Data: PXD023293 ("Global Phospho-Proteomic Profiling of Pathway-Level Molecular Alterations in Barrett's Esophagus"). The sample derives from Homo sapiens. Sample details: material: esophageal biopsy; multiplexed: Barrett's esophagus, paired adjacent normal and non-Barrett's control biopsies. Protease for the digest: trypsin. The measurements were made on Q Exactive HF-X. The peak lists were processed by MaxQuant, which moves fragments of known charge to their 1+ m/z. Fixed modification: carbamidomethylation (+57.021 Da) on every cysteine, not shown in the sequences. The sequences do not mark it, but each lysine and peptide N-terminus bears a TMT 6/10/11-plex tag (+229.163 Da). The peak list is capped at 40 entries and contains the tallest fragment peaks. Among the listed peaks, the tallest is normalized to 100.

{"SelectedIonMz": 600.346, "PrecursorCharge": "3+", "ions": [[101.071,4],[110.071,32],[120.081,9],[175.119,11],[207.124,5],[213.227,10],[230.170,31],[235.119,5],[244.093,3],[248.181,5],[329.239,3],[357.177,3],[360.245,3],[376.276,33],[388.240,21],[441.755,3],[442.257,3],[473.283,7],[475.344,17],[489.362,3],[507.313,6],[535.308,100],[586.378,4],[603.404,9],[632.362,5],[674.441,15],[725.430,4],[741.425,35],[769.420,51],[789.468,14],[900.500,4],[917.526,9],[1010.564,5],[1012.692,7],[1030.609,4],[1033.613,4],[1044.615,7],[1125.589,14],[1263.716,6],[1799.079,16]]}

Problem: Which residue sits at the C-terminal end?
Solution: Lysine, written K.

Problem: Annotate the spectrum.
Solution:
ion	m/z
Imm-Q	101.07
Imm-H	110.07
Imm-F	120.08
internal PH-CO	207.12
cleaved tag	230.17
internal PH	235.12
internal QD	244.09
internal LQD	357.18
a2	360.25
y1	376.28
b2	388.24
b6++	441.76
b6++ iso1	442.26
y2	475.34
a3	507.31
b3	535.31
y3-NH3	586.38
y3	603.40
b4	632.36
y4	674.44
a5	741.43
b5	769.42
y5	789.47
y6-NH3	900.50
y6	917.53
b7	1010.56
y7	1030.61
b8	1125.59

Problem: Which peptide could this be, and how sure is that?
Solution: {"SAFPHLQDAQVK": 0.99}

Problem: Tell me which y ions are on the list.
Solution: y1, y2, y3, y4, y5, y6 and y7.

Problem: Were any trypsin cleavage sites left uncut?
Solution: No.